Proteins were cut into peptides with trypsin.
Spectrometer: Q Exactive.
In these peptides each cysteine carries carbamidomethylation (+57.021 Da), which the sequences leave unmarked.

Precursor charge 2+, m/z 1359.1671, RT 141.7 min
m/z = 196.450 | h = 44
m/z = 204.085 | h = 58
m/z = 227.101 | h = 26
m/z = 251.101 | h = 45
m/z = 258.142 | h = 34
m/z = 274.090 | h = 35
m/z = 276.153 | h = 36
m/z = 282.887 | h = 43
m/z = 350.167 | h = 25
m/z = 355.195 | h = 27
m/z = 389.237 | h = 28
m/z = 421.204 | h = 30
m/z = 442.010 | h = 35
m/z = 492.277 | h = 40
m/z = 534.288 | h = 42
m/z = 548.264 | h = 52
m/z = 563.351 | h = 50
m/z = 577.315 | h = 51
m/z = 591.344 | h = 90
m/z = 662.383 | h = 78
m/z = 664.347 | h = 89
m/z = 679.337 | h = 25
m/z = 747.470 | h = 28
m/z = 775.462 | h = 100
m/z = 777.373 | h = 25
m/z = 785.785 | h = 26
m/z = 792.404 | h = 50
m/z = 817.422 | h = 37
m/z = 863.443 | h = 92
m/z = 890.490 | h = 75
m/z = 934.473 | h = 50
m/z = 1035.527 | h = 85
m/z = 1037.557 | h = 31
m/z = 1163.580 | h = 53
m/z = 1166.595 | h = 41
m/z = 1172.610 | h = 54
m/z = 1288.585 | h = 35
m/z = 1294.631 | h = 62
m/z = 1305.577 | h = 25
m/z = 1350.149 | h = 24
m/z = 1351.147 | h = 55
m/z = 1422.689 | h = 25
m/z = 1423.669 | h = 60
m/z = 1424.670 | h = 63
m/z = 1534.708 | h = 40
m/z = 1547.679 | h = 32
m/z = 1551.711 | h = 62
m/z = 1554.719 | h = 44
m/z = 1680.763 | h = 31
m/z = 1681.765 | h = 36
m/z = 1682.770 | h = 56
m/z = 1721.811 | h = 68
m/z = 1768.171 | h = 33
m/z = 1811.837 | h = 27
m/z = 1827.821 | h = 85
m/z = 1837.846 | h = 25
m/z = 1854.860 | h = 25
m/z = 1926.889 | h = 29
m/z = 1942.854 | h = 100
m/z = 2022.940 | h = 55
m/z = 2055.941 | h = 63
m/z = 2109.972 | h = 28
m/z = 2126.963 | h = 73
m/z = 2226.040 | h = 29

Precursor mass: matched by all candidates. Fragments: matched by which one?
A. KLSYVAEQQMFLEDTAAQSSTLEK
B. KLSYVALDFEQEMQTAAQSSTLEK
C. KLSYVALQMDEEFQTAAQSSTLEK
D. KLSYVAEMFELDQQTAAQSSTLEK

B = KLSYVALDFEQEMQTAAQSSTLEK.

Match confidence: almost certain
Labelled peaks: 251.101 is internal SY | 258.142 is y2-H2O | 276.153 is y2 | 350.167 is internal SYV | 389.237 is y3 | 421.204 is internal SYVA | 492.277 is b4 | 563.351 is a5 | 577.315 is y5 | 591.344 is b5 | 662.383 is b6 | 664.347 is y6 | 747.470 is a7 | 775.462 is b7 | 792.404 is y7 | 863.443 is y8 | 890.490 is b8 | 934.473 is y9 | 1035.527 is y10 | 1037.557 is b9 | 1163.580 is y11 | 1166.595 is b10 | 1294.631 is y12 | 1350.149 is p-H2O++ | 1423.669 is y13 | 1424.670 is y13 isotope | 1534.708 is y14-NH3 | 1551.711 is y14 | 1554.719 is b13 | 1680.763 is y15 | 1681.765 is y15 isotope | 1682.770 is y15 2nd isotope | 1827.821 is y16 | 1837.846 is b16-NH3 | 1854.860 is b16 | 1942.854 is y17 | 2055.941 is y18 | 2109.972 is y19-NH3 | 2126.963 is y19 | 2226.040 is y20